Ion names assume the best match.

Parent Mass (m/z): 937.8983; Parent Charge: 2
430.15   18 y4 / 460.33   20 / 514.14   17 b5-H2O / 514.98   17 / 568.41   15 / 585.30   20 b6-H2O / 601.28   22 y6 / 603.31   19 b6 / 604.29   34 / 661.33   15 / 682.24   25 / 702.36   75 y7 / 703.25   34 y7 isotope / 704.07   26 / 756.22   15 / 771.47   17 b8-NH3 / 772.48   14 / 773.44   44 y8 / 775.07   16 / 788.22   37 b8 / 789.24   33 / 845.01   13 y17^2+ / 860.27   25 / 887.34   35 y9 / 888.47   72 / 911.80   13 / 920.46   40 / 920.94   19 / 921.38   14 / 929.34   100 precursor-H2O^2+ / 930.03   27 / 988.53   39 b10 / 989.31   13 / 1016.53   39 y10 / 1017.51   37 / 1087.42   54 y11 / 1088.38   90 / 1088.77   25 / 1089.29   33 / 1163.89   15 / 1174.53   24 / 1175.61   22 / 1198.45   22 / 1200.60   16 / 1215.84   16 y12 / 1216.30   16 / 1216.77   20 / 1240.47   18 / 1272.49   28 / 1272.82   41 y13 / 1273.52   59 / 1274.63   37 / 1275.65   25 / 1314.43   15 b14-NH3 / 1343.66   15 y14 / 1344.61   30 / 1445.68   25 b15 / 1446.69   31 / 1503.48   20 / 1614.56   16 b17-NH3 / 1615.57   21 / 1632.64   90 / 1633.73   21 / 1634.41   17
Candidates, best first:
- ADDETAGQAENATGNGEPK - 99%
Modified residues: none; Calculated monoisotopic mass: 1873.7926 Da; Mass error: -5.6 ppm; Intensity explained: 38%; Backbone bonds with an ion: 11 of 18; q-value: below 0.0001; Precursor neutral mass: 1873.782 Da; Order taken from the database: A1-D2, D3-T5, G14-N15, G16-K19

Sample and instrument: This sample is of Prymnesium parvum origin. enzyme=trypsin. Mass spectrometer: Orbitrap Fusion. Fragmentation method: CID. Fragment m/z values are accurate only to about 0.5.